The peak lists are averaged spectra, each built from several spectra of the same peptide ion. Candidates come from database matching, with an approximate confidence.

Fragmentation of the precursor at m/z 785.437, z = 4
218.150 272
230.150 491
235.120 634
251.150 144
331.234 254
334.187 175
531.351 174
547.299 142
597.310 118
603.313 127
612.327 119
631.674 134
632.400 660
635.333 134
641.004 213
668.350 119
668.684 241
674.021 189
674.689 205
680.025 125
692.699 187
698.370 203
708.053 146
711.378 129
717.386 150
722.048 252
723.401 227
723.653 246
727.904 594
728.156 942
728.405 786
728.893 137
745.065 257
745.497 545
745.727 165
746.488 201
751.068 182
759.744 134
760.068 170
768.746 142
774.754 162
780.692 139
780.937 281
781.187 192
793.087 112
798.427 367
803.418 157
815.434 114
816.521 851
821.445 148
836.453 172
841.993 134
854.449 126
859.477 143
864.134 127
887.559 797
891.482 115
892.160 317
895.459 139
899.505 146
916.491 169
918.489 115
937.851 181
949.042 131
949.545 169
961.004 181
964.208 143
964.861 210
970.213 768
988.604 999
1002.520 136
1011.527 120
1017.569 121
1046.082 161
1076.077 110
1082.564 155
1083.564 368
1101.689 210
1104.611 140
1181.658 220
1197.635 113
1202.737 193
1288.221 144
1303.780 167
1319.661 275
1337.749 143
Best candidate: TKPHVNVGTIGHVDHGK(+58.01)TTLTAAITTVLAK
Conf.: 0.99
PTMs: carboxymethylation on K17
Calculated mass: 3137.7197 Da
Intensity explained: 50%
Bonds covered: 16 of 29
Order not fixed by the main ion series: T1-K2, P3-V5, V7-G11, V13-K17, T26-V27, A29-K30
Marked peaks: 218.150 -> y2 +AK | 331.234 -> y3 +L | 531.351 -> y5 +TV | 632.400 -> y6 +T | 745.497 -> y7 +I | 816.521 -> y8 +A | 887.559 -> y9 +A | 988.604 -> y10 +T | 1101.689 -> y11 +L | 1202.737 -> y12 +T | 1303.780 -> y13 +T | 949.545 -> y18++ | 821.445 -> y24+++ | 859.477 -> y25+++ +N | 728.156 -> y28++++ +PHV | 230.150 -> b2 +TK | 1104.611 -> b11 | 918.489 -> b17++ | 680.025 -> b19+++ +TT | 1076.077 -> b20++ +L | 1197.635 -> b23++ +TAA | 836.453 -> b24+++ +I | 891.482 -> y17-NH3++ | 916.491 -> b9-H2O | 612.327 -> b12-H2O++ | 780.937 -> p-H2O++++ | 781.187 -> p-NH3++++ | 235.120 -> int PH | 334.187 -> int PHV | 547.299 -> int PHVNV | 728.405 -> y28++++ M+1 | 746.488 -> y7 M+1

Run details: This one is from Escherichia coli. Fragmented by HCD.